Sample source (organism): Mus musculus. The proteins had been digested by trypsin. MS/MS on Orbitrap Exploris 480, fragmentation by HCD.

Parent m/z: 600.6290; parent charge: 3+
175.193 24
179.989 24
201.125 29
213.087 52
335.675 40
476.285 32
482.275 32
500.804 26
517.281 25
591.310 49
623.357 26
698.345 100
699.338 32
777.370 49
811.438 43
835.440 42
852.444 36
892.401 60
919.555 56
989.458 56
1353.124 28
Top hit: AGFHWVIPDGEDTTVR
Certainty: 90%
Next best: none found
Chemical formula: C81H118N22O25; Theoretical neutral mass: 1798.8638 Da; Intensity explained: 55%; Bond coverage: 6 of 15; Measured neutral mass: 1798.865 Da; Residues whose order the peaks leave open: A1-V6, G10-E11, T13-R16
Fragment ions: 476.29 [y_4]; 591.31 [y_5]; 777.37 [y_7]; 892.40 [y_8]; 989.46 [y_9]; 698.35 [b_6]; 811.44 [b_7]; 201.13 [int(TV)]; 213.09 [int(PD)]